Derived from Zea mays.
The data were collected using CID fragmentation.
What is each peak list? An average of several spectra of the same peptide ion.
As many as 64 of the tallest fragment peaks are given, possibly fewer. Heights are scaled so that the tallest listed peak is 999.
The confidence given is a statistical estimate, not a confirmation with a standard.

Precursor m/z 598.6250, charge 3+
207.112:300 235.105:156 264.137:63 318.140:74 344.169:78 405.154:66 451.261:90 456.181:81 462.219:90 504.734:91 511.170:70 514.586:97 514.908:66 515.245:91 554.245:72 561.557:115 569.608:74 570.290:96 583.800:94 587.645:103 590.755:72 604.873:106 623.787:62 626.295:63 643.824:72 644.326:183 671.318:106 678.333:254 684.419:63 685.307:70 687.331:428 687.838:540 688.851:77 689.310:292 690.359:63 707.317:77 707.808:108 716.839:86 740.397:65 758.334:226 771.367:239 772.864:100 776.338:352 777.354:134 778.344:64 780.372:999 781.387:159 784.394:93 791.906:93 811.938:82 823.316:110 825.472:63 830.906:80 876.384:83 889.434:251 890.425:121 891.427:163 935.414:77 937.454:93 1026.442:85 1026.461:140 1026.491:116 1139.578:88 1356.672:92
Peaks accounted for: 515.245 y5, 689.310 y7, 776.338 y8, 889.434 y9, 1026.491 y10, 1139.578 y11, 570.290 y11++, 643.824 y12++, 687.331 y13++, 780.372 y14++, 569.608 y15+++, 235.105 b2, 671.318 y7-H2O, 758.334 y8-H2O, 504.734 y10-H2O++, 1356.672 y13-NH3, 678.333 y13-H2O++, 771.367 y14-H2O++, 207.112 a2, 451.261 int(LHLS), 687.838 y13++ isotope, 777.354 y8 isotope, 890.425 y9 isotope
Candidates:
- SFWSFLHLSSSSGSHK - 99%
Elemental formula: C82H116N22O24
Share of listed intensity explained: 59%
Bonds covered: 10 of 15
Order taken from the database: S12-K16